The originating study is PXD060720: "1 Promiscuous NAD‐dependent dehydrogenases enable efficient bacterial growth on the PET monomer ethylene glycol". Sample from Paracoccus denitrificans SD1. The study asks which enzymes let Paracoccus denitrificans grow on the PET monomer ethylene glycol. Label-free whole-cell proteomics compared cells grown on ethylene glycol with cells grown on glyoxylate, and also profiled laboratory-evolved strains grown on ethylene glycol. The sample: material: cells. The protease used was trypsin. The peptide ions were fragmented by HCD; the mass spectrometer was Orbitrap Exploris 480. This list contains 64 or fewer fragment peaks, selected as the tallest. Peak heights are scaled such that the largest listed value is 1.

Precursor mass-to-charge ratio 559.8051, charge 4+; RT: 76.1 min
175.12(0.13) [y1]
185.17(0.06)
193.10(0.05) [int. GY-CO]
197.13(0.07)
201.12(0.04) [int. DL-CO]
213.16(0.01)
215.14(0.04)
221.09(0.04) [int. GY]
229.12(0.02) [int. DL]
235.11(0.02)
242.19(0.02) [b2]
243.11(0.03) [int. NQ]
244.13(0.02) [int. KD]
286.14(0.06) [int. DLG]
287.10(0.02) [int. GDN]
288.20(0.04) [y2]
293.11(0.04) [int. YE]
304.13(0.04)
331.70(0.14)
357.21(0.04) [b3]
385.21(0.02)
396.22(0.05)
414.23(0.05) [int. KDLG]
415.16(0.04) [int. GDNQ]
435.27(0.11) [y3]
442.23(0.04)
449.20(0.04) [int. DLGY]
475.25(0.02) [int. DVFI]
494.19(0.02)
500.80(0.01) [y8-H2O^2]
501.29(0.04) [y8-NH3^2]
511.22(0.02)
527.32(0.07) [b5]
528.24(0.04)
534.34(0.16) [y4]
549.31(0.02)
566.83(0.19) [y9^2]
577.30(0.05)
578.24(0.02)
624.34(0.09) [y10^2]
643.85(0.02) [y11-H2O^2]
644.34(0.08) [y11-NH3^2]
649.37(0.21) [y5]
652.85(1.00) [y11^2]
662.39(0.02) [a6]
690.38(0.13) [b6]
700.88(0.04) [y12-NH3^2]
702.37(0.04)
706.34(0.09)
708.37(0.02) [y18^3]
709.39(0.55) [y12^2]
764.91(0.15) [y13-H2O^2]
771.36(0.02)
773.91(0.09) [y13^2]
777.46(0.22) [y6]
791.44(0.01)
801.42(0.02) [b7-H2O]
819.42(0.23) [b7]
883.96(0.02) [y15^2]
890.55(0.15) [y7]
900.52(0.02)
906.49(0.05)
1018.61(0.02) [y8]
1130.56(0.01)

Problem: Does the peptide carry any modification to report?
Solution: No, none to report.

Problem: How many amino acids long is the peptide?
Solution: The peptide has 19 residues.

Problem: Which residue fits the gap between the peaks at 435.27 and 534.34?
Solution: The interval measures 99.07 and matches valine (V), residue mass 99.07.

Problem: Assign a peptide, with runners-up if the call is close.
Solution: LKDLGYELGDNQLKDVFIR - 99%

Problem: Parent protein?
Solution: 2-isopropylmalate synthase (leuA, A1B9A2), residues 342 to 360.

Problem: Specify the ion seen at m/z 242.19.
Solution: m/z 242.19 is identified as b2, representing the first 2 residues (LK), charge 1+.